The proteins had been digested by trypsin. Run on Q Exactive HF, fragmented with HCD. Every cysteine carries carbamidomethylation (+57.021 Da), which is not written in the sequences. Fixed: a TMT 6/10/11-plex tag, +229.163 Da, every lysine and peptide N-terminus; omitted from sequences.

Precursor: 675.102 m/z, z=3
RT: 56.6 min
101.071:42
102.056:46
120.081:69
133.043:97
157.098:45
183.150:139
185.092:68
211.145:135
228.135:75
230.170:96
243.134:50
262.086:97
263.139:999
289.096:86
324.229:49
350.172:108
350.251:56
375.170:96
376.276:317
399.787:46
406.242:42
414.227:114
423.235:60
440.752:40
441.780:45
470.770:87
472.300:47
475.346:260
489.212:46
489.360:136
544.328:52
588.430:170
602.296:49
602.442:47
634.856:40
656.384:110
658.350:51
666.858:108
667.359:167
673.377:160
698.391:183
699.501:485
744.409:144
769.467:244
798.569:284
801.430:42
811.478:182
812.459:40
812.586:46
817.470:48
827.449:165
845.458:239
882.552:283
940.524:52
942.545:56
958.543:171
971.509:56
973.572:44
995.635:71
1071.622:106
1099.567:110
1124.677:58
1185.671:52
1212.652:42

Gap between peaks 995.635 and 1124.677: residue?
The spacing comes out at 129.042. That corresponds to glutamate (E), residue mass 129.043.

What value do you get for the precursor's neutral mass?
Taking the proton mass 1.00728 off the m/z and then multiplying by 3 gives 2022.284 Da.

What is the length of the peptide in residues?
14 residues in total.

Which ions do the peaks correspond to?
376.276	y1 +K
475.346	y2 +V
588.430	y3 +I
798.569	y5 +PL
399.787	y5(2+)
656.384	b4
769.467	b5 +L
882.552	b6 +L
995.635	b7 +L
1124.677	b8 +E
324.229	internal PLI
102.056	immonium E
230.170	whole tag

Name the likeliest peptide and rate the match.
PSELLLLETPLIVK
Match confidence: confident, 99%
Also possible: nothing close

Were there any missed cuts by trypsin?
No site was missed.